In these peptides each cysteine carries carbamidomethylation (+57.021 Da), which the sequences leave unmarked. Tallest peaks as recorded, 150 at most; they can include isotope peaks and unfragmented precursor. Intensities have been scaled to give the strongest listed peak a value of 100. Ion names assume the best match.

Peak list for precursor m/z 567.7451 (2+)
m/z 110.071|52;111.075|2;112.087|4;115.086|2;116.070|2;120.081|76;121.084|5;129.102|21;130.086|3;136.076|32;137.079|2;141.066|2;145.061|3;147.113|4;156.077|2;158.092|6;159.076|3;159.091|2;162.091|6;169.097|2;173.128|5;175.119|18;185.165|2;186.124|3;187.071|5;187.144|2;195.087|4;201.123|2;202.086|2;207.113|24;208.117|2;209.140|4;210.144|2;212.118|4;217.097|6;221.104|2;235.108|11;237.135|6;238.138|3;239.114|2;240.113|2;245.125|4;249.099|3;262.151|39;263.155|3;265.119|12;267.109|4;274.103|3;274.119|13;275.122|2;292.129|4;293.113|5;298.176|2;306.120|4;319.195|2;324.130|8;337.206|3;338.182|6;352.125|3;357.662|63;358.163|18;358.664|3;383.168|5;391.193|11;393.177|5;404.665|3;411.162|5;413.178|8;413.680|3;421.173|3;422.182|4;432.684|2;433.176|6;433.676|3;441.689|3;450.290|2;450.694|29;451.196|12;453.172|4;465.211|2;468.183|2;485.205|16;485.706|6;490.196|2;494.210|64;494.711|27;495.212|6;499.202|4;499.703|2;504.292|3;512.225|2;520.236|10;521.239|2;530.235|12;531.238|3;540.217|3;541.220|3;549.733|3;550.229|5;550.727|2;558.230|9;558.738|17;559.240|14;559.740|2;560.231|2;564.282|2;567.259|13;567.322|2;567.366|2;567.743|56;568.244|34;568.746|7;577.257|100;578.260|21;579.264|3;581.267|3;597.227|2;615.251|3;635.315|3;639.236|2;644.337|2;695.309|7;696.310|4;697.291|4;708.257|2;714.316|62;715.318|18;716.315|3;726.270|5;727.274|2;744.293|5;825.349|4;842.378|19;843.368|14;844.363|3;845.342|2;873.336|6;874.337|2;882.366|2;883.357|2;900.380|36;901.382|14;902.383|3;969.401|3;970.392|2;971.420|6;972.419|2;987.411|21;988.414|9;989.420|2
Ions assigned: {"110.071": "immonium H", "111.075": "immonium H isotope", "112.087": "immonium R-NH3", "120.081": "immonium F", "121.084": "immonium F isotope", "145.061": "int SG", "158.092": "y1-NH3", "159.076": "int GE-CO", "175.119": "y1", "187.071": "int GE", "195.087": "int HG", "207.113": "a2", "208.117": "a2 isotope", "217.097": "b2-H2O", "235.108": "b2", "239.114": "int EH-CO", "245.125": "y2-NH3", "249.099": "int EH-H2O", "262.151": "y2", "263.155": "y2 isotope", "267.109": "int EH", "274.103": "int SGE", "274.119": "b3-H2O", "275.122": "b3-H2O isotope", "292.129": "b3", "306.120": "int GEH-H2O", "324.130": "int GEH", "357.662": "y6 2+", "358.163": "y6 2+ isotope", "358.664": "y6 2+ 2nd isotope", "391.193": "y3", "393.177": "a4", "411.162": "int SGEH", "413.178": "y7-H2O 2+", "413.680": "y7-H2O 2+ isotope", "421.173": "b4", "422.182": "y7 2+", "441.689": "y8-H2O 2+", "450.694": "y8 2+", "451.196": "y8 2+ isotope", "453.172": "int EHGE", "485.205": "y9-H2O 2+", "485.706": "y9-H2O 2+ isotope", "494.210": "y9 2+", "494.711": "y9 2+ isotope", "495.212": "y9 2+ 2nd isotope", "520.236": "y4", "521.239": "y4 isotope", "530.235": "a5", "531.238": "a5 isotope", "540.217": "b5-H2O", "558.230": "b5", "558.738": "parent-H2O 2+", "559.240": "parent-H2O 2+ isotope", "559.740": "parent-H2O 2+ 2nd isotope", "560.231": "y5-NH3", "567.743": "parent 2+", "568.244": "parent 2+ isotope", "568.746": "parent 2+ 2nd isotope", "577.257": "y5", "578.260": "y5 isotope", "579.264": "y5 2nd isotope", "615.251": "b6", "697.291": "y6-NH3", "714.316": "y6", "715.318": "y6 isotope", "744.293": "b7", "825.349": "y7-H2O", "845.342": "a8", "873.336": "b8", "874.337": "b8 isotope", "882.366": "y8-H2O", "883.357": "y8-NH3", "900.380": "y8", "901.382": "y8 isotope", "902.383": "y8 2nd isotope", "969.401": "y9-H2O", "970.392": "y9-NH3", "987.411": "y9", "988.414": "y9 isotope", "989.420": "y9 2nd isotope"}
Best match: FSGEHGEESR, very strong
PTMs: none
Error: +1.7 ppm
Intensity explained: 78%
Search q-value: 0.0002
Neutral mass: 1133.476 Da
Peptide ends: one end was not made by the enzyme
Order not fixed by the main ion series: none

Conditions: The peptides result from digestion with trypsin. The mass spectrometer used was Orbitrap Exploris 480, with HCD as the fragmentation method.